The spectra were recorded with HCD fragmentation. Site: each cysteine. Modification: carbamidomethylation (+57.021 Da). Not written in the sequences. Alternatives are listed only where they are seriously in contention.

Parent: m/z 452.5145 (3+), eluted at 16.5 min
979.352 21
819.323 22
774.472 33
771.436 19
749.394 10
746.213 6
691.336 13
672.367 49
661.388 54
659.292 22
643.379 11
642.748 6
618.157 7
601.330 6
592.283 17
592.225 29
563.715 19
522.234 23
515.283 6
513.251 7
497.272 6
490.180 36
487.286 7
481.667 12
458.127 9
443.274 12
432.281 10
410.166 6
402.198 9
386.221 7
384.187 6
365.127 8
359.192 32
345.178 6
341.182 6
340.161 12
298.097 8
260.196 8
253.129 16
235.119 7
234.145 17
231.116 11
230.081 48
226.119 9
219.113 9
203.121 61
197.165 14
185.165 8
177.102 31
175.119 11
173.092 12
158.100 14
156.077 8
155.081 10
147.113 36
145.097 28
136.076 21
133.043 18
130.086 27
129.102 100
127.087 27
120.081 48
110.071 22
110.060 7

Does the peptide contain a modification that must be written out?
No, none to report.

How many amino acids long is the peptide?
11 residues long.

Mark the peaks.
147.113 is y(1) +K, 234.145 is y(2) +S, 522.234 is y(4) +CQ, 659.292 is y(5) +H, 819.323 is y(6) +C, 410.166 is y(6)++, 979.352 is y(7) +C, 490.180 is y(7)++, 563.715 is y(8)++ +F, 592.225 is y(9)++ +G, 642.748 is y(10)++ +T, 173.092 is b(2) +AT, 129.102 is y(1)-H2O, 130.086 is y(1)-NH3, 345.178 is y(3)-NH3, 481.667 is y(7)-NH3++, 155.081 is b(2)-H2O, 145.097 is a(2), 365.127 is internal-GFC, 458.127 is internal-CCH, 618.157 is internal-CCHC, 110.071 is imm(H), 120.081 is imm(F), 133.043 is imm(C(cam))

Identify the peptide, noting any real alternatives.
ATGFCCHCQSK - 99%

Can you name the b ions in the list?
b2.

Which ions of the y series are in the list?
y1, y2, y4, y5, y6, y7, y8, y9 and y10.